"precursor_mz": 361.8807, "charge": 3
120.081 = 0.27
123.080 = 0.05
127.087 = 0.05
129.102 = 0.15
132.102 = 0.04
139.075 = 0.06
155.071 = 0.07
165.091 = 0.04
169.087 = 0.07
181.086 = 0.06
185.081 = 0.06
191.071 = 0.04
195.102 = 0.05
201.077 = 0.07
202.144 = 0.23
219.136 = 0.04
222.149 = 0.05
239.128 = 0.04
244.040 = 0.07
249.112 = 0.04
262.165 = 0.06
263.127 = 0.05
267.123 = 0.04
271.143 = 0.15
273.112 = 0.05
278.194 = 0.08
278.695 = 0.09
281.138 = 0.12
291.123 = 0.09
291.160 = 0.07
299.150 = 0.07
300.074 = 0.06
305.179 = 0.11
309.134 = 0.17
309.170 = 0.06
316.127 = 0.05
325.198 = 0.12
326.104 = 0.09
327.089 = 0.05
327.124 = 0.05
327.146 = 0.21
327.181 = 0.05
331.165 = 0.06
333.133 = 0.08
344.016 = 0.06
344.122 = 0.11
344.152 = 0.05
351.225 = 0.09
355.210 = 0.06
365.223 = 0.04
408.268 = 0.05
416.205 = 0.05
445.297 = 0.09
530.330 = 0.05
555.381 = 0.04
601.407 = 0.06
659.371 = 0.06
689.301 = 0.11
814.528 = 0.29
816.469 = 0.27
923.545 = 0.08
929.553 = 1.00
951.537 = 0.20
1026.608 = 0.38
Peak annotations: 127.087 a2; 132.102 y1; 219.136 y2; 327.124 b4; 355.210 b7^2+; 601.407 y5; 814.528 y7; 929.553 y8; 1026.608 y9
Sequence: GPDGRLIRSL
Certainty: very strong
Modified residues: none | Precursor error: +0.6 ppm | Matched intensity: 29% | Protein: Apoptosis regulatory protein Siva (SIVA1, O15304) | Taxon: Homo sapiens

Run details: Sample: Homo sapiens. Sample details: material: primary tumor tissue (colon); clinical group: mucinous adenocarcinoma; extract: HLA class I peptides (W6/32 immunoprecipitation). Digestion protocol: none (no protease). What were the spectra measured on? Orbitrap Ascend.